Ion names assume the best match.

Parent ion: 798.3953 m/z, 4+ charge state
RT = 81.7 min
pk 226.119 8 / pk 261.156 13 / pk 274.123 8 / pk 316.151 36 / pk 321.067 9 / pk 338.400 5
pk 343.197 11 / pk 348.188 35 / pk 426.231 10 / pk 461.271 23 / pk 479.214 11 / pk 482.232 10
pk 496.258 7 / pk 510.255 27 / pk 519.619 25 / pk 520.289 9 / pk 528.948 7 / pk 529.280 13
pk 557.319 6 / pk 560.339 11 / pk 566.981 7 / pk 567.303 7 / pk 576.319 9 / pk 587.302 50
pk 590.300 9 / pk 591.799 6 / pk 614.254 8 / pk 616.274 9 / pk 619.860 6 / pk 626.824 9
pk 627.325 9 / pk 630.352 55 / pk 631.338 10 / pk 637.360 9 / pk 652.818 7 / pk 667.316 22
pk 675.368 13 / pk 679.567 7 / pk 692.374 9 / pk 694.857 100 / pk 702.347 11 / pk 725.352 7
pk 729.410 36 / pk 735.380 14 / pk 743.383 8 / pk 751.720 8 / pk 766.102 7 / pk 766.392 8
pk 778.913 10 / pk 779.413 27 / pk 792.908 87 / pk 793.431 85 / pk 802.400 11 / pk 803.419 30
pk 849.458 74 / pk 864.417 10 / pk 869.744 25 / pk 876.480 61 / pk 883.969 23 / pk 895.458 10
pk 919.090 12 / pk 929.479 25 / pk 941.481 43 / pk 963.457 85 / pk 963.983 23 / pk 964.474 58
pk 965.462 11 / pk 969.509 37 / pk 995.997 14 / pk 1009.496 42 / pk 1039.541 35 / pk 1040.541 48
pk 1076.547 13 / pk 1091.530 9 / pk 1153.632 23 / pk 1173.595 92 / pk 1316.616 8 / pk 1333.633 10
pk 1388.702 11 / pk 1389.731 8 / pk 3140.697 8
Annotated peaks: 261.156 -> y2 +NK, 348.188 -> y3 +S, 461.271 -> y4 +L, 560.339 -> y5 +V, 675.368 -> y6 +D, 803.419 -> y7 +Q, 963.457 -> y8 +C[Carbamidomethyl], 482.232 -> y8(2+), 1076.547 -> y9 +L, 1173.595 -> y10 +P, 587.302 -> y10(2+), 1333.633 -> y11 +C[Carbamidomethyl], 667.316 -> y11(2+), 510.255 -> b4, 1388.702 -> b12, 694.857 -> b12(2+), 743.383 -> b13(2+) +P, 792.908 -> b14(2+) +V, 528.948 -> b14(3+), 849.458 -> b15(2+) +I, 929.479 -> b16(2+) +C[Carbamidomethyl], 1009.496 -> b17(2+) +C[Carbamidomethyl], 1316.616 -> y11-NH3, 226.119 -> internal-QP, 274.123 -> internal-IC[Carbamidomethyl], 321.067 -> internal-C[Carbamidomethyl]C[Carbamidomethyl], 529.280 -> b14(3+) iso1
Suggested sequence: IQMHVLSQHSVQPVIC[Carbamidomethyl]C[Carbamidomethyl]PLC[Carbamidomethyl]QDVLSNK, probability 0.99
Mods: carbamidomethylation on C16, carbamidomethylation on C17 and carbamidomethylation on C20
Molecular formula: C135H224N40O41S4
Error: -1.1 ppm
Explained intensity: 46%
Bonds covered: 15 of 26
Protein match: Zinc finger homeobox protein 4 (ZFHX4, Q86UP3)
Taxon: Homo sapiens
Observed mass: 3189.552 Da

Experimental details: Sample organism: Homo sapiens. Experimental condition: strain: U2OS; treatment: hydroxyurea; time: 2 h; extract: His10-SUMO-2 conjugate purification (denaturing). Proteins were cut into peptides with trypsin. The fragmentation method was HCD.